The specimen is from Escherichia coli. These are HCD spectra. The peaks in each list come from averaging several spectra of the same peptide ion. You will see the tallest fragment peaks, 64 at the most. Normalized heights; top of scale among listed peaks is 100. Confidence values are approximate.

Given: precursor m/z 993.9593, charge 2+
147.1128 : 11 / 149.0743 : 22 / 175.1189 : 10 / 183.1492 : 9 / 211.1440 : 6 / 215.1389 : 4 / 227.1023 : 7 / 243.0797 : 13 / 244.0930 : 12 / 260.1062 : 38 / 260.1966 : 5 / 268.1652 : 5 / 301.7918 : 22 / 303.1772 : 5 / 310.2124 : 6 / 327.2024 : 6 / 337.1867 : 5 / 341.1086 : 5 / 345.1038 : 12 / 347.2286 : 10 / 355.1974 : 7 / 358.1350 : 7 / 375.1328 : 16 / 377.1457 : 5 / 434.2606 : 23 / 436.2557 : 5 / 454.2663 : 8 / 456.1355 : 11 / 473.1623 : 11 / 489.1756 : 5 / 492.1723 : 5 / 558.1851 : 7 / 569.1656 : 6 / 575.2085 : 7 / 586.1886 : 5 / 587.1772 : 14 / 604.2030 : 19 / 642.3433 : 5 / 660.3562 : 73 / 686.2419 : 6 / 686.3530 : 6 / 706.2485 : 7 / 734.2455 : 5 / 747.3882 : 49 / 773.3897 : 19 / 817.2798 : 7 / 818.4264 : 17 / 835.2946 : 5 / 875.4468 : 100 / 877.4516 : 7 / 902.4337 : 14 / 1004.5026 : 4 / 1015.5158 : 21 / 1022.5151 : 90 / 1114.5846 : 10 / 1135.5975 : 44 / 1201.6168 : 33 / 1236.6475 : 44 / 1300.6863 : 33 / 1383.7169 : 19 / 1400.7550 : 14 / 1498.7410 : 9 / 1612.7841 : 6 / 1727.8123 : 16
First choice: MQDNDFTLFGASPESSLK
Conf.: secure
PTMs: none
Intensity explained: 68%
Source protein: Anthranilate synthase component 1 (trpE, P00895)
Position in protein: 296-313
Protein's organism: Escherichia coli
Order not shown by the fragments: M1-Q2, P13-E14
Peak labels:
| m/z | ion |
|---|---|
| 147.1128 | y1+ |
| 215.1389 | internal TL |
| 227.1023 | internal PE |
| 243.0797 | b2-NH3+ |
| 244.0930 | internal QD |
| 260.1062 | b2+ |
| 260.1966 | y2+ |
| 345.1038 | internal DND |
| 347.2286 | y3+ |
| 358.1350 | internal QDN |
| 375.1328 | b3+ |
| 377.1457 | internal NDF |
| 434.2606 | y4+ |
| 473.1623 | internal QDND |
| 489.1756 | b4+ |
| 492.1723 | internal DNDF |
| 586.1886 | b5-H2O+ |
| 587.1772 | b5-NH3+ |
| 604.2030 | b5+ |
| 642.3433 | y6-H2O+ |
| 660.3562 | y6+ |
| 734.2455 | b6-NH3+ |
| 747.3882 | y7+ |
| 818.4264 | y8+ |
| 835.2946 | b7-NH3+ |
| 875.4468 | y9+ |
| 1004.5026 | y10-H2O+ |
| 1022.5151 | y10+ |
| 1135.5975 | y11+ |
| 1236.6475 | y12+ |
| 1383.7169 | y13+ |
| 1498.7410 | y14+ |
| 1612.7841 | y15+ |
| 1727.8123 | y16+ |